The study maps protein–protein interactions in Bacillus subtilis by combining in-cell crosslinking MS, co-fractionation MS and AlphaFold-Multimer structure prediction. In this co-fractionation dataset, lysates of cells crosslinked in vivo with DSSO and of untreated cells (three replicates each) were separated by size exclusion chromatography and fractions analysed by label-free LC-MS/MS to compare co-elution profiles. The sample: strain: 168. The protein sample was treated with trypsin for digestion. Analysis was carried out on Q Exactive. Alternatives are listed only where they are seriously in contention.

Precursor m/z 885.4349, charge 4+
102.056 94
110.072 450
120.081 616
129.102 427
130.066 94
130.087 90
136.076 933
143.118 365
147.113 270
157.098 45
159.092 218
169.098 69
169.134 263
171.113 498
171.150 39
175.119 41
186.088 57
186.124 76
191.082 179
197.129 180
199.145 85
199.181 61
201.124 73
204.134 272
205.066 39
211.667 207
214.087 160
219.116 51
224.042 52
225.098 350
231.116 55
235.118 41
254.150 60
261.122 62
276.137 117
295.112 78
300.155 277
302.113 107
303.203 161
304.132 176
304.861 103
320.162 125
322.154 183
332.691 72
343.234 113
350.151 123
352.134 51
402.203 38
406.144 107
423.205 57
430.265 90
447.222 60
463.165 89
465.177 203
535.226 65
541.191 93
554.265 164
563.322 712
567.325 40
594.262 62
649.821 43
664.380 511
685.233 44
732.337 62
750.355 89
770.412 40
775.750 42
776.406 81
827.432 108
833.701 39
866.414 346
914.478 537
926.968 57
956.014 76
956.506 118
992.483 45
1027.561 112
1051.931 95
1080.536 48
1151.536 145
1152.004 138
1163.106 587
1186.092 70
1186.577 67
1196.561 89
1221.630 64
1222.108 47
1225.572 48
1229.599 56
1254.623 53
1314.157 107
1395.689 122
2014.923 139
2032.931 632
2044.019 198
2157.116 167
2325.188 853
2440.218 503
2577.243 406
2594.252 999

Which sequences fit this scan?
#1 GLEFM[+15.9949]GVYWDPALNNVRGEEAFISYPHSPVK 0.99

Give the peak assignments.
y1 = 147.113 | y3 = 343.234 | y4 = 430.265 | y5 = 567.325 | y6 = 664.380 | y6++ = 332.691 | y7 = 827.432 | y8 = 914.478 | y9 = 1027.561 | y18 = 2044.019 | y19 = 2157.116 | y21 = 2325.188 | y21++ = 1163.106 | y21+++ = 775.750 | y22 = 2440.218 | y28+++ = 1080.536 | b2 = 171.113 | b3 = 300.155 | b4 = 447.222 | b5 = 594.262 | b7 = 750.355 | y1-H2O = 129.102 | y1-NH3 = 130.087 | y17-H2O++ = 956.506 | b7-H2O = 732.337 | a2 = 143.118 | GV internal = 157.098 | PA internal = 169.098 | PV-CO internal = 169.134 | PV internal = 197.129 | IS internal = 201.124 | M[+15.9949]G internal = 205.066 | HS internal = 225.098 | PH internal = 235.118 | YP internal = 261.122 | FM[+15.9949] internal = 295.112 | WD internal = 302.113 | M[+15.9949]GV internal = 304.132 | GVY internal = 320.162 | YW-CO internal = 322.154 | YW internal = 350.151 | FM[+15.9949]G internal = 352.134 | YWD internal = 465.177 | imm(E) = 102.056 | imm(H) = 110.072 | imm(F) = 120.081 | imm(Y) = 136.076 | imm(W) = 159.092

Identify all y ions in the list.
y1, y3, y4, y5, y6, y7, y8, y9, y18, y19, y21, y22 and y28.

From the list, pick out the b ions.
b2, b3, b4, b5 and b7.

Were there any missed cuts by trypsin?
Cleavage did not occur after R17; the total is 1.

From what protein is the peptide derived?
Acetate kinase (ackA, P37877), residues 344 to 374.